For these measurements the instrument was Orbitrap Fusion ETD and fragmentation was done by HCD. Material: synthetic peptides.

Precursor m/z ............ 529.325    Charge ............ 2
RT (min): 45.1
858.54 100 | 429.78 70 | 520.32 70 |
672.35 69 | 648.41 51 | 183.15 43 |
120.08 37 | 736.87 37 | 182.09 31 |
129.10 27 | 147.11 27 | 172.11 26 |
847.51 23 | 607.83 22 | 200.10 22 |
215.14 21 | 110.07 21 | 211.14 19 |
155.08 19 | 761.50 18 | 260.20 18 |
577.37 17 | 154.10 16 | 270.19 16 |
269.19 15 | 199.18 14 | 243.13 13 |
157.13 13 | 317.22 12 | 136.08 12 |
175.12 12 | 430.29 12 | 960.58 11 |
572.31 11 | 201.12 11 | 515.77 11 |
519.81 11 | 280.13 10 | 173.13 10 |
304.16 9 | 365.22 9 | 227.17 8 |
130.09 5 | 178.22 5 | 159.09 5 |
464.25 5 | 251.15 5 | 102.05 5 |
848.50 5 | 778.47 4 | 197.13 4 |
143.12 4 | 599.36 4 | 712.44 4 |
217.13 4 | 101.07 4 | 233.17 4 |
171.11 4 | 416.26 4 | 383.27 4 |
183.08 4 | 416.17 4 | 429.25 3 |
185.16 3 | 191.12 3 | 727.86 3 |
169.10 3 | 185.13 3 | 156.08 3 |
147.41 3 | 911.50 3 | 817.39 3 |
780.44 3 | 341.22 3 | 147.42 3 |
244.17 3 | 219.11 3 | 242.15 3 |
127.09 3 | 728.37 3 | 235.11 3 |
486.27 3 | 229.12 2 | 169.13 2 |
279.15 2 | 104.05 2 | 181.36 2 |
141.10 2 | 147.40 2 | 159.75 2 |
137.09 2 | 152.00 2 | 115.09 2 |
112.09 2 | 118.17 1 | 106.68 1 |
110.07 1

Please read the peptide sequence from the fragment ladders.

With a charge of 2+, the precursor at m/z 529.325 amounts to 1056.635 Da as a neutral molecule.

The y ladder begins at 19.018 (water plus a proton) and is read from the C-terminus:
y1 147.11: +128.09 = K
y2 260.20: +113.09 = L/I
y3 317.22: +57.02 = G
y5 577.37: +260.15 = a gap (could be F + L/I, in either order)
y6 648.41: +71.04 = A
y7 761.50: +113.09 = L/I
y8 858.54: +97.04 = P
Between the last y ion and the whole peptide (MH+): 199.10 = a gap (could be A + Q, in either order)

Together the steps give <199.10>PLA<260.15>GLK, with each open stretch written as its mass. Read L as L or I.

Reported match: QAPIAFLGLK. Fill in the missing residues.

QA accounts for the 199.10 gap (calc. 199.096).
FL accounts for the 260.15 gap (calc. 260.152).
Peptide mass: 1056.633 Da (calculated).

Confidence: firm
Interpreted peaks: y1 at 147.11, y2 at 260.20, y3 at 317.22, y5 at 577.37, y6 at 648.41, y7 at 761.50, y8 at 858.54, y8 2+ at 429.78, b2 at 200.10, y1-H2O at 129.10, y1-NH3 at 130.09, b2-H2O at 182.09, b2-NH3 at 183.08, b3-H2O at 279.15, b3-NH3 at 280.13, b5-NH3 at 464.25, b8-H2O at 780.44, a1 at 101.07, a2 at 172.11, precursor-H2O 2+ at 520.32, int(AP-CO) at 141.10, int(LG-CO) at 143.12, int(IA-CO) at 157.13, int(AP) at 169.10, int(LG) at 171.11, int(PI-CO) at 183.15, int(IA) at 185.13, int(AF-CO) at 191.12, int(PI) at 211.14, int(AF) at 219.11, int(PIAF) at 429.25, int(PIAFLG) at 599.36, immonium F at 120.08